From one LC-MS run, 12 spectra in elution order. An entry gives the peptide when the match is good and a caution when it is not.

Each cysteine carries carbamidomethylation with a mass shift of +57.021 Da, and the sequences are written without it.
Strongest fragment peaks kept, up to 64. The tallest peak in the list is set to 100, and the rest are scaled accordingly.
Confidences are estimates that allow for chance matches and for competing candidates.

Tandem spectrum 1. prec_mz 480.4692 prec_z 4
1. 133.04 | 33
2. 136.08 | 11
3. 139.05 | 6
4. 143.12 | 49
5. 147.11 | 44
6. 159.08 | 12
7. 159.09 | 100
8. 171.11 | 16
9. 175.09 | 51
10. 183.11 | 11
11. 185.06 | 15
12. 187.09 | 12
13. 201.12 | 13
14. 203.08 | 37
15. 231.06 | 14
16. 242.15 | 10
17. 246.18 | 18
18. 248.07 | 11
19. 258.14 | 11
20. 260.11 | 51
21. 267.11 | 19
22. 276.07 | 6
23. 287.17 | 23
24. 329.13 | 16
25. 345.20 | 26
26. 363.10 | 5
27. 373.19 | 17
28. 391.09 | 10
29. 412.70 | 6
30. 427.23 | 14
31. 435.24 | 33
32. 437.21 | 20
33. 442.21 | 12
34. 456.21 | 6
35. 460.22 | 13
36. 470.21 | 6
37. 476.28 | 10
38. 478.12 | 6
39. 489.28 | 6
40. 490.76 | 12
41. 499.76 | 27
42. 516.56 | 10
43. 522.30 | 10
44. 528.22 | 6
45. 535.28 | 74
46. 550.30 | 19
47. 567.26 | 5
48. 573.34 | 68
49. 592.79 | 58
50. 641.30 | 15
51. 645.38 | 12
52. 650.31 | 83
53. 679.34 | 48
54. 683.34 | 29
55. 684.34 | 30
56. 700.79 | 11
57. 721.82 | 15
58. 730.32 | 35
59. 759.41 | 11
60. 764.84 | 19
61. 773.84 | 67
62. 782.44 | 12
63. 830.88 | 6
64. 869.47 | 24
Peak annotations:
y1 +K: 147.11
y2 +V: 246.18
y4 +GW: 489.28
y5 +R: 645.38
y6 +H: 782.44
y7 +S: 869.47
y7 2+: 435.24
y8 2+ +E: 499.76
y9 2+ +A: 535.28
y10 2+ +D: 592.79
y11 2+ +D: 650.31
y12 2+ +C: 730.32
y13 2+ +S: 773.84
b2 +MA: 203.08
b3 +G: 260.11
b4 +L: 373.19
b5 +S: 460.22
y8-H2O 2+: 490.76
y11-H2O 2+: 641.30
y12-NH3 2+: 721.82
y13-H2O 2+: 764.84
b5-H2O: 442.21
a2: 175.09
a4: 345.20
internal GL-CO: 143.12
internal GL: 171.11
internal LS-H2O: 183.11
internal LS: 201.12
internal DD: 231.06
internal AGL: 242.15
internal SC: 248.07
internal GLS: 258.14
internal CD: 276.07
internal SCD: 363.10
internal CDD: 391.09
internal SCDD: 478.12
immonium C(cam): 133.04
immonium W: 159.09
Plausible peptides:
  MAGLSCDDAESHRGWVK - 0.99
Chemical formula: C79H123N25O27S2
Precursor neutral mass: 1917.848 Da

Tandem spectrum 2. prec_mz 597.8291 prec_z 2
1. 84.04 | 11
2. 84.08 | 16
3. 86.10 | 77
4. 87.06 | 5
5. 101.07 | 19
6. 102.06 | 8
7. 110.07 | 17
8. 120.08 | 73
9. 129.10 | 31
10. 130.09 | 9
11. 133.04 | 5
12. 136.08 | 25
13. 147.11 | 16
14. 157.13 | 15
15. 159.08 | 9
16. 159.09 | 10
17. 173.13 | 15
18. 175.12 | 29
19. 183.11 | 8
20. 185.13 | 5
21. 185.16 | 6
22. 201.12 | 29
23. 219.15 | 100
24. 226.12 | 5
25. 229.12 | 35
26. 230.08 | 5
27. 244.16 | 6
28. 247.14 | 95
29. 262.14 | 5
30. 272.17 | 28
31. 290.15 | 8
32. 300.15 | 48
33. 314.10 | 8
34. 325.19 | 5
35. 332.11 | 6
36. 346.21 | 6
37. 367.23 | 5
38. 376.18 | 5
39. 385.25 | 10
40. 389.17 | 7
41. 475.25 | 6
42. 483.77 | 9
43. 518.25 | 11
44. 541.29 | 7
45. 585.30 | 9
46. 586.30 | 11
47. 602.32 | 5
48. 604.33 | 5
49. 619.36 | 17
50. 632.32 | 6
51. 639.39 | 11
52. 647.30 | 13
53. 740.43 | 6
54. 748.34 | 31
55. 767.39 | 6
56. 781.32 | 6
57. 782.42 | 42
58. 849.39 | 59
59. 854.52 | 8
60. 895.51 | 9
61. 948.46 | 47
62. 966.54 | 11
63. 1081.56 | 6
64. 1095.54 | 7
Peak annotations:
y1 +K: 147.11
y5: 619.36
y6 +Y: 782.42
y7 +I: 895.51
y8 +A: 966.54
y8 2+: 483.77
y9 +D: 1081.56
y9 2+: 541.29
b2 +LD: 229.12
b3 +A: 300.15
y1-H2O: 129.10
y1-NH3: 130.09
y5-NH3: 602.32
a2: 201.12
immonium K-NH3: 84.08
immonium L/I: 86.10
immonium Y: 136.08
immonium W: 159.09
Plausible peptides:
  LDAIYGTWKK - 0.99
Chemical formula: C57H87N13O15
Precursor neutral mass: 1193.644 Da

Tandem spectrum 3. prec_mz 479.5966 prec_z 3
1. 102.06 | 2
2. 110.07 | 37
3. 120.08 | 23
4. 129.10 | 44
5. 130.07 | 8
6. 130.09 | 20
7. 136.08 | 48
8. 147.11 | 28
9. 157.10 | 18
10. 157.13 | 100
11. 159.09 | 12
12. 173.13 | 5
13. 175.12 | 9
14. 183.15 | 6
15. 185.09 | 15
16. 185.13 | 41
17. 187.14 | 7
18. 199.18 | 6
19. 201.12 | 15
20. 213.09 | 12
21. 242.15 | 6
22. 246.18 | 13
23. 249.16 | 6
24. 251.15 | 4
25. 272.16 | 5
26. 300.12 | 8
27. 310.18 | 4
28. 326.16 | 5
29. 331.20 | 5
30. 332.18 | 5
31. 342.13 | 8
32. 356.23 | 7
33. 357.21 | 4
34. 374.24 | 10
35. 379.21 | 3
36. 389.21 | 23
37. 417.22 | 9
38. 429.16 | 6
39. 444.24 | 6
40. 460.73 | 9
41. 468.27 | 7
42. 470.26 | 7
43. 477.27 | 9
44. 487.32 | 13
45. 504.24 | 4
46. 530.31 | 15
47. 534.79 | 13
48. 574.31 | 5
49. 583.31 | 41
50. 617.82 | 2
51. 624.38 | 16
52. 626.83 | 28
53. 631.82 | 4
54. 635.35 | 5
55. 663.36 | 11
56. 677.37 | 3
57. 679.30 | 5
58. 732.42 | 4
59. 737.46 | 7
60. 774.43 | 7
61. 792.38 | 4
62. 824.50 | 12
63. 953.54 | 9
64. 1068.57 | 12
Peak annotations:
y1 +K: 147.11
y2 +V: 246.18
y3 +Q: 374.24
y4 +I: 487.32
y5 +H: 624.38
y6 +L: 737.46
y7 +S: 824.50
y8 +E: 953.54
y8 2+: 477.27
y9 +D: 1068.57
y9 2+: 534.79
y10 2+ +P: 583.31
y10 3+: 389.21
y11 2+ +S: 626.83
b2 +AL: 185.13
b3 +S: 272.16
y1-H2O: 129.10
y1-NH3: 130.09
y3-H2O: 356.23
y3-NH3: 357.21
y8-H2O 2+: 468.27
y10-H2O 2+: 574.31
y11-H2O 2+: 617.82
a2: 157.13
internal SP-CO: 157.10
internal LS-CO: 173.13
internal SP: 185.09
internal LS: 201.12
internal PD: 213.09
internal IQ: 242.15
internal LH: 251.15
internal SPD: 300.12
internal PDE: 342.13
internal HIQ: 379.21
internal SPDE: 429.16
internal PDESLH: 679.30
immonium E: 102.06
immonium H: 110.07
Plausible peptides:
  ALSPDESLHIQVK - 0.99
Chemical formula: C63H105N17O21
Precursor neutral mass: 1435.768 Da

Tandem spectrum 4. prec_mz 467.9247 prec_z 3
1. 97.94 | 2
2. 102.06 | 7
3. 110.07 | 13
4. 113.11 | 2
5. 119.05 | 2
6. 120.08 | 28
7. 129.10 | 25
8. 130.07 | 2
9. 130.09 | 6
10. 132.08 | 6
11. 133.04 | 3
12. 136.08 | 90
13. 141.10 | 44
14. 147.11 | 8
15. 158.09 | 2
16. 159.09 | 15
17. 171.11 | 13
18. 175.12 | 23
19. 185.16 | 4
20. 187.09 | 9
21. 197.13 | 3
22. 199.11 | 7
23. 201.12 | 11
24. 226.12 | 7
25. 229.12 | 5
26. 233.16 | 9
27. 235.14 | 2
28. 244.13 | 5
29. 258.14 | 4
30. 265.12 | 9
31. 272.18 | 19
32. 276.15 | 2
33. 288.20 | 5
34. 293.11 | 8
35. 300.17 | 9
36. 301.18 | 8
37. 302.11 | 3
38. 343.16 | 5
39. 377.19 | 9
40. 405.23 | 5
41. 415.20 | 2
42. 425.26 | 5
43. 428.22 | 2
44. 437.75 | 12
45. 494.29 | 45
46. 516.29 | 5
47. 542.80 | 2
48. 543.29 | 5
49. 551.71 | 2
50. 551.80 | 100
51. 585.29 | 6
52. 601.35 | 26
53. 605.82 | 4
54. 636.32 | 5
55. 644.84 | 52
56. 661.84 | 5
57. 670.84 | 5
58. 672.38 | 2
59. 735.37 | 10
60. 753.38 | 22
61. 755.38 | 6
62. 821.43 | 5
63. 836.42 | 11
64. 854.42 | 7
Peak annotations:
y1 +R: 175.12
y8 2+: 437.75
y9 2+ +L: 494.29
y10 2+ +D: 551.80
y11 2+ +W: 644.84
b2 +LW: 300.17
b3 +D: 415.20
y1-NH3: 158.09
y4-NH3: 516.29
y6-NH3: 672.38
y10-H2O 2+: 542.80
y10-NH3 2+: 543.29
y11-NH3 2+: 636.32
b11-NH3 2+: 605.82
a2: 272.18
internal GVT: 258.14
internal DLN: 343.16
immonium W: 159.09
Plausible peptides:
  LWDLNAGVTTRR - 0.90
Chemical formula: C61H100N20O18
Precursor neutral mass: 1400.752 Da

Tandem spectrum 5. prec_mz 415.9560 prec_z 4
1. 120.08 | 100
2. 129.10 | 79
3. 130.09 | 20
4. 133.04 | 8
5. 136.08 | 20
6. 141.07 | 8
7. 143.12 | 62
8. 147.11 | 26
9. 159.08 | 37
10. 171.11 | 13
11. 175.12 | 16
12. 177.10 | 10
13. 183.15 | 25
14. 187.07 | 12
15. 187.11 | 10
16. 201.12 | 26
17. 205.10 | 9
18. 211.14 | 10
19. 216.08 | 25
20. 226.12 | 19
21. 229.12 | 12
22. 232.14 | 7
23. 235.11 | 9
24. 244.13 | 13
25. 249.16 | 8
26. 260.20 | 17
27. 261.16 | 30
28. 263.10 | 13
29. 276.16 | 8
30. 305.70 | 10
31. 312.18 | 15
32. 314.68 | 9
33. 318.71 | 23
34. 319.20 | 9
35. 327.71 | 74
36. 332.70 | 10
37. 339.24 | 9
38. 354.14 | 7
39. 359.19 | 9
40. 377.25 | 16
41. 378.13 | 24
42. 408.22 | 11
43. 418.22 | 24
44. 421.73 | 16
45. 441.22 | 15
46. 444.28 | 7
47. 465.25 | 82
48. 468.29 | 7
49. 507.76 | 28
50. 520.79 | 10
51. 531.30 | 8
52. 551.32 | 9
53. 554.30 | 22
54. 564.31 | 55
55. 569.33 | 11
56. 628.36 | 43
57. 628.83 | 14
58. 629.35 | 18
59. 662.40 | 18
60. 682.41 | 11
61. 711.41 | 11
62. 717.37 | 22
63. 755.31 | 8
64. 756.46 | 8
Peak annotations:
y1 +K: 147.11
y2 +L: 260.20
y6: 711.41
y7 2+ +M: 421.73
y9 2+ +GD: 507.76
b2 +GL: 171.11
y1-H2O: 129.10
y1-NH3: 130.09
a2: 143.12
internal FDD: 378.13
immonium F: 120.08
Plausible peptides:
  GLFDDVGDMGHKELK - 0.90
Chemical formula: C72H113N19O24S
Precursor neutral mass: 1659.795 Da

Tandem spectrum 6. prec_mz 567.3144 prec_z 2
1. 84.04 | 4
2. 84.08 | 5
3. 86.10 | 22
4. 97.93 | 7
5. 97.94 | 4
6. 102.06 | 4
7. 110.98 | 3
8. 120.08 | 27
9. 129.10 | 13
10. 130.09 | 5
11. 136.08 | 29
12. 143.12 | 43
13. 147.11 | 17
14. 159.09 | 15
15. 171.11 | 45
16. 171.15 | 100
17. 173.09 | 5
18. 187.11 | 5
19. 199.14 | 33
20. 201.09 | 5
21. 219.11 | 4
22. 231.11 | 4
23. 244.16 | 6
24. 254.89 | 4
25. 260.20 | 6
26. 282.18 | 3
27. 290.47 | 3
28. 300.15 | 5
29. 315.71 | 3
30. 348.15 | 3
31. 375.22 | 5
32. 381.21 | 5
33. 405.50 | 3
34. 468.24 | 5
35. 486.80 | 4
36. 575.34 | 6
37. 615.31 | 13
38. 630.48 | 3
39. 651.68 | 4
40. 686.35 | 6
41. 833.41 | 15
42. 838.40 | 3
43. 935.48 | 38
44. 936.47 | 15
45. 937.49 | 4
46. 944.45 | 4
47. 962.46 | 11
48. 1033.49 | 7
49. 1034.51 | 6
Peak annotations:
y1 +K: 147.11
y2 +L: 260.20
y3 +D: 375.22
y5 +TV: 575.34
y6 2+ +W: 381.21
y8 +SS: 935.48
y8 2+: 468.24
b2 +VV: 199.14
y1-H2O: 129.10
y1-NH3: 130.09
a2: 171.15
internal VS: 187.11
immonium K-NH3: 84.08
immonium L/I: 86.10
immonium W: 159.09
Plausible peptides:
  VVSSWTVDLK - 0.99
Chemical formula: C52H84N12O16
Precursor neutral mass: 1132.614 Da

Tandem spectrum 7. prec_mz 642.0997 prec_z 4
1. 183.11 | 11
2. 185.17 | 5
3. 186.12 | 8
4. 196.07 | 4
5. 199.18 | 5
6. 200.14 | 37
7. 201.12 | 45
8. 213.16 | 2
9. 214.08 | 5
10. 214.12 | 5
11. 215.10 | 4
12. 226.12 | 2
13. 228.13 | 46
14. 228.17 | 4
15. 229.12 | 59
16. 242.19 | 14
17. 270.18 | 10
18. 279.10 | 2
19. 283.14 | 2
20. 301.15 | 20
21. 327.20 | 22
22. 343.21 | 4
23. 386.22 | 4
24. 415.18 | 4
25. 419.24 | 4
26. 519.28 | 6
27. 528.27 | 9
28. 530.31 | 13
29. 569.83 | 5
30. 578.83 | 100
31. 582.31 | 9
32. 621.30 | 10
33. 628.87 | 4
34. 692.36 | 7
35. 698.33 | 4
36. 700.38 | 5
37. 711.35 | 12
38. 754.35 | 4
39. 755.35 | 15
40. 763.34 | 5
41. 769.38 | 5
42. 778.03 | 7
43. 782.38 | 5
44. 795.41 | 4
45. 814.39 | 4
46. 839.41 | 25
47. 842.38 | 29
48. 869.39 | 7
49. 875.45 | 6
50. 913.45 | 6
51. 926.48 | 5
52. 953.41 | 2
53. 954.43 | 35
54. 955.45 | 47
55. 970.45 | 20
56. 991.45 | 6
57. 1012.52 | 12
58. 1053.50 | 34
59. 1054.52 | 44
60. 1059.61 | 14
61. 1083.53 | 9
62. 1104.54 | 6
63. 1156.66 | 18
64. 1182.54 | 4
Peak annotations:
y10: 1059.61
y10 2+: 530.31
y11 +P: 1156.66
y11 2+: 578.83
y11 3+: 386.22
y12 3+ +V: 419.24
b2 +VK: 228.17
b6: 692.36
b8 +YD: 970.45
b9 +I: 1083.53
y11-H2O 2+: 569.83
b8-NH3: 953.41
internal LNV: 327.20
Plausible peptides:
  VKETAYYDILNVPPTATATEIKK - 0.90
Chemical formula: C117H189N27O37
Precursor neutral mass: 2564.370 Da

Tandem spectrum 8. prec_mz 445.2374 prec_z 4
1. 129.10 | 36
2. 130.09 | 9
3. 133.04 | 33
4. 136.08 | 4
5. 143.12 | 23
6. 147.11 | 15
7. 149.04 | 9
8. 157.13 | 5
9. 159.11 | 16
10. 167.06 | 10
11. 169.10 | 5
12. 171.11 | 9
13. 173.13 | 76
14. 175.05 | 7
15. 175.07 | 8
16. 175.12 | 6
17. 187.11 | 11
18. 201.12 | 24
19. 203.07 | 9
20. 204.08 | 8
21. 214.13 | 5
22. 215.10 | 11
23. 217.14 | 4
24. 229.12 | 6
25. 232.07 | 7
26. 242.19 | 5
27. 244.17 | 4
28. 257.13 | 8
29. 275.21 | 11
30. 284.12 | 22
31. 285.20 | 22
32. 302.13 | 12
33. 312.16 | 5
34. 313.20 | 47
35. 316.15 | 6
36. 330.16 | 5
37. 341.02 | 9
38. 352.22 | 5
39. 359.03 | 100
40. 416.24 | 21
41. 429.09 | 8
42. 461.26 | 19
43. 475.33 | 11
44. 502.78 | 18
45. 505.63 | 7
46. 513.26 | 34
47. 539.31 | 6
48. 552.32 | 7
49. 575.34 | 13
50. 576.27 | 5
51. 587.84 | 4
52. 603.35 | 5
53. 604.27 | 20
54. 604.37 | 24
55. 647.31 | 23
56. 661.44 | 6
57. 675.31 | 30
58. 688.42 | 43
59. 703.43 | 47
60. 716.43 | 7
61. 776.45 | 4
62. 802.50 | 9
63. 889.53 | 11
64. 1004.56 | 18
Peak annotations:
y1 +K: 147.11
y2 +K: 275.21
y4 3+ +SL: 159.11
y5 +E: 604.37
y6 +V: 703.43
y6 2+: 352.22
y7 +V: 802.50
y8 +S: 889.53
y9 +D: 1004.56
y9 2+: 502.78
y10 2+ +V: 552.32
y11 2+ +A: 587.84
b2 +RG: 214.13
b3 +V: 313.20
b5 +MC: 604.27
b6 +A: 675.31
y1-H2O: 129.10
y1-NH3: 130.09
a3: 285.20
a6: 647.31
internal VDS-H2O: 284.12
internal VDS: 302.13
internal ESL-H2O: 312.16
internal VES: 316.15
internal ESL: 330.16
immonium C(cam): 133.04
Plausible peptides:
  RGVMCAVDSVVESLKK - 0.99
Chemical formula: C74H132N22O24S2
Precursor neutral mass: 1776.920 Da

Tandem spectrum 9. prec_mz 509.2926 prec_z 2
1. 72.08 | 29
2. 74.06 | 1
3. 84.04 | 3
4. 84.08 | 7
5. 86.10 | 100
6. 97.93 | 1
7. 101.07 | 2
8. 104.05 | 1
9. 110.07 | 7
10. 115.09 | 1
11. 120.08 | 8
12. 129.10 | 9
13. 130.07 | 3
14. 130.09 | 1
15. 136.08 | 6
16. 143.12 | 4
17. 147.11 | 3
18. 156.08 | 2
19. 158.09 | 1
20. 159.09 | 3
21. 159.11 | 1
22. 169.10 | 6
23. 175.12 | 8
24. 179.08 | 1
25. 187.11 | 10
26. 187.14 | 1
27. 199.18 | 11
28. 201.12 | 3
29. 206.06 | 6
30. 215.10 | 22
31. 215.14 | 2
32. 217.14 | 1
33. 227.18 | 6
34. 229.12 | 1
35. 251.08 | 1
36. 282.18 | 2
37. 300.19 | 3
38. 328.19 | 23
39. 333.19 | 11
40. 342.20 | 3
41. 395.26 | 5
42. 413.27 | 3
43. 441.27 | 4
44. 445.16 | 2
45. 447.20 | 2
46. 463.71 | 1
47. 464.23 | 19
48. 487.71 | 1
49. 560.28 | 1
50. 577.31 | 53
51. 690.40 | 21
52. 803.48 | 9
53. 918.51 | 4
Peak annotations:
y1 +R: 175.12
y3 +GT: 333.19
y4 +M: 464.23
y5 +I: 577.31
y6 +I: 690.40
y7 +L: 803.48
y8 +D: 918.51
b2 +VD: 215.10
b3 +L: 328.19
b4 +I: 441.27
y1-NH3: 158.09
y4-NH3: 447.20
a2: 187.11
a3: 300.19
a4: 413.27
internal LI-CO: 199.18
internal DL-CO: 201.12
internal LI: 227.18
internal DL: 229.12
internal DLI: 342.20
immonium V: 72.08
immonium T: 74.06
immonium L/I: 86.10
immonium M: 104.05
Plausible peptides:
  VDLIIMGTR - 0.99
Chemical formula: C44H80N12O13S
Precursor neutral mass: 1016.571 Da

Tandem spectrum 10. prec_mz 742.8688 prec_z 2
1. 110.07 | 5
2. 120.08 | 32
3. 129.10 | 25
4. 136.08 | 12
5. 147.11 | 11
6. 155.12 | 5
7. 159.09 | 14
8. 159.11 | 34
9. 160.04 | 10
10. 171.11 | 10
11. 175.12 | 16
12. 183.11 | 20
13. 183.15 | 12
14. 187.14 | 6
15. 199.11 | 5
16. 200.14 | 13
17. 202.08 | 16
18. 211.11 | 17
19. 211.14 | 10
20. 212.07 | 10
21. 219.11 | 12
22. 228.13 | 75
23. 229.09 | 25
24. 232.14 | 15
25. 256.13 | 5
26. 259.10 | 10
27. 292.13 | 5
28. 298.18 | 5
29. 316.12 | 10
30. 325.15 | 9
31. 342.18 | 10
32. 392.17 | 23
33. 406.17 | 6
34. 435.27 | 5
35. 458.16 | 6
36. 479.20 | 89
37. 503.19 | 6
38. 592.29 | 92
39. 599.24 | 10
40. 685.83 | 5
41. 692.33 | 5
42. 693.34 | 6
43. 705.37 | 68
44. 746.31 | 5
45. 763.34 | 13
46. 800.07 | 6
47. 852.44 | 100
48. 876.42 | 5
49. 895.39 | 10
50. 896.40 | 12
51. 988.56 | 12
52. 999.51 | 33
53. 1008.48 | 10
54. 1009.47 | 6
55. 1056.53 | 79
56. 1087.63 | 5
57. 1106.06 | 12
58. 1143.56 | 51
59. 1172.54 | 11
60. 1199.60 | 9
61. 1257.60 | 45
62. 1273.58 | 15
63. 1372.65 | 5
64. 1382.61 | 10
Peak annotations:
y1 +R: 175.12
y2 +G: 232.14
y3 +C: 392.17
y4 +S: 479.20
y5 +L: 592.29
y6 +I: 705.37
y7 +F: 852.44
y8 +F: 999.51
y9 +G: 1056.53
y10 +S: 1143.56
y11 +N: 1257.60
b2 +IN: 228.13
b3 +N: 342.18
b2-NH3: 211.11
b3-NH3: 325.15
b7-NH3: 763.34
a2: 200.14
internal NS: 202.08
internal NN: 229.09
internal NSG: 259.10
internal SGF: 292.13
internal NNS: 316.12
internal NSGF: 406.17
immonium F: 120.08
Plausible peptides:
  INNSGFFILSCGR - 0.99
Chemical formula: C65H101N19O19S
Precursor neutral mass: 1483.723 Da

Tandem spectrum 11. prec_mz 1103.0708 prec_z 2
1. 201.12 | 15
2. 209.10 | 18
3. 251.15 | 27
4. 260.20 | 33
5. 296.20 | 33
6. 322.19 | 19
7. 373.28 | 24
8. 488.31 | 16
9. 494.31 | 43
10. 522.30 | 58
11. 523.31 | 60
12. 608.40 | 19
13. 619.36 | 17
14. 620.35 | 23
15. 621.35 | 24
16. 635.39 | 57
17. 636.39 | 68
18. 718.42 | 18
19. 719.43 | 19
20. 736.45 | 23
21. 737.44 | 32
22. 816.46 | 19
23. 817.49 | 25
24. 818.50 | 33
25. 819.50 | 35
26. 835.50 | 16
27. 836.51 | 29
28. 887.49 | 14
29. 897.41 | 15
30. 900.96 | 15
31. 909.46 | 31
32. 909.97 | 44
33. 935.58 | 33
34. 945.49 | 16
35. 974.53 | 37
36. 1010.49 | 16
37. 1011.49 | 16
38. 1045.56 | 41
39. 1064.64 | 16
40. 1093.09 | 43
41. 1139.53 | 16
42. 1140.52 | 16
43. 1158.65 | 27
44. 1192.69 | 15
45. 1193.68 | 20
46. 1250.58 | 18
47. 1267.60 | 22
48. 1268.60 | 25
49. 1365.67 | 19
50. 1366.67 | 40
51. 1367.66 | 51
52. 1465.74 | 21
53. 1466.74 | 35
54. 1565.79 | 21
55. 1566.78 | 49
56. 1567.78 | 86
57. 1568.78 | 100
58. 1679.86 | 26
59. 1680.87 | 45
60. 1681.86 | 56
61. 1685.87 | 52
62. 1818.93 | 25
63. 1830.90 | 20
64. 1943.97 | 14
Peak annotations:
y7: 816.46
y8 +A: 887.49
y9 +S: 974.53
y10 +A: 1045.56
y11 +L: 1158.65
y16: 1685.87
Plausible peptides:
  VVSFSPDDSLLASAALDQTIR - 0.90
Chemical formula: C96H157N25O34
Precursor neutral mass: 2204.127 Da

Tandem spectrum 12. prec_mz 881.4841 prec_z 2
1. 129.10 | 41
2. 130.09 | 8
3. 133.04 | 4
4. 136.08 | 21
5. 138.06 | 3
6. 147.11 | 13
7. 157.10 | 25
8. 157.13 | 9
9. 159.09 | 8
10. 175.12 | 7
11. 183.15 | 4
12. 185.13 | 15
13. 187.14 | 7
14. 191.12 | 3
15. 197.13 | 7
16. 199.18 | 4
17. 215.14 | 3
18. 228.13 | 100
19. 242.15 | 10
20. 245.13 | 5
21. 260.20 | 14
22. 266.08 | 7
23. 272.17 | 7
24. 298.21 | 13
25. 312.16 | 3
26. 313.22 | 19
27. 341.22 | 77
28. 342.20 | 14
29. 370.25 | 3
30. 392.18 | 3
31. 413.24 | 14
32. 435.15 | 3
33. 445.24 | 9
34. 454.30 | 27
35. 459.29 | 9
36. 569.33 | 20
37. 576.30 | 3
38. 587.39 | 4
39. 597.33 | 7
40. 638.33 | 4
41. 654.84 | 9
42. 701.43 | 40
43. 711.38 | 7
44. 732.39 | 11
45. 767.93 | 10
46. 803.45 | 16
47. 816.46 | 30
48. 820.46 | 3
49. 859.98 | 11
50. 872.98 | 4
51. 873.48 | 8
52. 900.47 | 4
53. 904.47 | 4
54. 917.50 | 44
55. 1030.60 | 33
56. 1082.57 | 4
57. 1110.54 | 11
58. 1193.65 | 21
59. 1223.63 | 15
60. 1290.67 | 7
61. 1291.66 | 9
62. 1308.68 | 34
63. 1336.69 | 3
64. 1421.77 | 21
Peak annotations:
y1 +R: 175.12
y6: 638.33
y10: 1110.54
y11 +L: 1223.63
y12 +I: 1336.69
b2 +AL: 185.13
b3 +I: 298.21
a2: 157.13
precursor-NH3 2+: 872.98
immonium Y: 136.08
Plausible peptides:
  ALIQILTELEYSGVGR - 0.60
Precursor neutral mass: 1760.954 Da

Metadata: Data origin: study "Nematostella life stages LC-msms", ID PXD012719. Sample origin: Nematostella vectensis. enzyme=trypsin. MS2 spectra: HCD, acquired on Q Exactive.